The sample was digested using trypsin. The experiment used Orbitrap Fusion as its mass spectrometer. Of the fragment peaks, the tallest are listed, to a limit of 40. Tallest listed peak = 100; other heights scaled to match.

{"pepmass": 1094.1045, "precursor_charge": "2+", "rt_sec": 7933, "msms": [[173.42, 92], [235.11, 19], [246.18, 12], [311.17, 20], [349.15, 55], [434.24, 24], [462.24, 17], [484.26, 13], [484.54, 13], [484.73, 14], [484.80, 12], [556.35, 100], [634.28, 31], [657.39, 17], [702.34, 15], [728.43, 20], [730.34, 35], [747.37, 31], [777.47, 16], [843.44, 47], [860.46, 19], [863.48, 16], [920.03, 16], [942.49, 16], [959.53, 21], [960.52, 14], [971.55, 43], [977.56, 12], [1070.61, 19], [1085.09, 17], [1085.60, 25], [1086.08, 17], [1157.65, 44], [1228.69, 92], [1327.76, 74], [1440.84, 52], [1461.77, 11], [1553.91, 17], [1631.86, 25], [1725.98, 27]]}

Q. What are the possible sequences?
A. YANIGDIIVASVKDATPGGVVK (99%)

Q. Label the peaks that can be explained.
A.
235.11	b2
246.18	y2
311.17	internal-PGGV
349.15	b3
434.24	a4
462.24	b4
556.35	y6
634.28	b6
657.39	y7
728.43	y8
730.34	b7-NH3
747.37	b7
777.47	y16^2
860.46	b8
863.48	y18^2
920.03	y19^2
942.49	b9-NH3
959.53	b9
971.55	y10
1070.61	y11
1085.09	precursor-H2O^2
1085.60	precursor-NH3^2
1157.65	y12
1228.69	y13
1327.76	y14
1440.84	y15
1553.91	y16
1631.86	b16
1725.98	y18

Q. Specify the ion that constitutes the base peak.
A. The peak at m/z 556.35 comes from y6, that is, the last 6 residues (PGGVVK), charge 1+.

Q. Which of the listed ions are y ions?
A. y2, y6, y7, y8, y10, y11, y12, y13, y14, y15, y16, y18 and y19.

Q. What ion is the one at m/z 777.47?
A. At m/z 777.47 the ion is y16^2, which denotes the last 16 residues (IIVASVKDATPGGVVK), charge 2+.